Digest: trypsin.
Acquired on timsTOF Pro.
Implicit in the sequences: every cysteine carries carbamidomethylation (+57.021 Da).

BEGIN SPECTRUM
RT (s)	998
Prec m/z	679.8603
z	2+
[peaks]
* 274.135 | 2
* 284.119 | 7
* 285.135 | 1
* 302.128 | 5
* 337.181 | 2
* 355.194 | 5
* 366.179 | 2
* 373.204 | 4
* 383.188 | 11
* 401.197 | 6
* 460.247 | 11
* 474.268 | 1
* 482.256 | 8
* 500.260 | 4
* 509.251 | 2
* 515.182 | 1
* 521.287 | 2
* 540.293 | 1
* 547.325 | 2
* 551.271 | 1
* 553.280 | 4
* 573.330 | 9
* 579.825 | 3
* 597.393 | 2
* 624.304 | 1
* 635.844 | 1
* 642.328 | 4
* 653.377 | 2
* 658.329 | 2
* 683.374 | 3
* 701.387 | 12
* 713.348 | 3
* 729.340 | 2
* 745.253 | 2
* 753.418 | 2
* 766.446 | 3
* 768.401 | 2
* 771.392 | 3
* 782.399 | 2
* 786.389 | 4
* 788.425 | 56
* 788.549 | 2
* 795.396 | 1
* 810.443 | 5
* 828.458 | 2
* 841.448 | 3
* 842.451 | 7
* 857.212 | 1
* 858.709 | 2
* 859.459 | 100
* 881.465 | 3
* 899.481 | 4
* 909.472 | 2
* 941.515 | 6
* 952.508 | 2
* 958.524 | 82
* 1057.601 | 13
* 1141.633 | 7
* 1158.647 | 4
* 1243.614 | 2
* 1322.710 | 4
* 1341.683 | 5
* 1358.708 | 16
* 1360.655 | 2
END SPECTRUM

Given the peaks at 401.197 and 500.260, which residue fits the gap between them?
A residue mass of 99.068, that of valine (V), matches the observed gap of 99.063.

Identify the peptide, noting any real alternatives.
EATVVASQLGQGAK
How sure: high
Lower-ranked matches: none found

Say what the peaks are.
274.135 [a3] | 284.119 [b3-H2O] | 302.128 [b3] | 373.204 [a4] | 383.188 [b4-H2O] | 401.197 [b4] | 460.247 [y5] | 482.256 [b5-H2O] | 500.260 [b5] | 573.330 [y6] | 579.825 [y12^2] | 658.329 [b7] | 701.387 [y7] | 768.401 [b8-H2O] | 771.392 [y8-NH3] | 786.389 [b8] | 788.425 [y8] | 841.448 [y9-H2O] | 842.451 [y9-NH3] | 859.459 [y9] | 881.465 [b9-H2O] | 899.481 [b9] | 941.515 [y10-NH3] | 958.524 [y10] | 1057.601 [y11] | 1141.633 [y12-NH3] | 1158.647 [y12] | 1358.708 [prec]

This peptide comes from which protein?
Pyrroline-5-carboxylate reductase (PDIGIT_LOCUS10743, A0A9W4UKG8), residues 279 to 292.

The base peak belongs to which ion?
What appears at m/z 859.459 is y9, namely the last 9 residues (ASQLGQGAK), charge 1+.

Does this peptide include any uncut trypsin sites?
None.

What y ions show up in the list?
y5, y6, y7, y8, y9, y10, y11 and y12.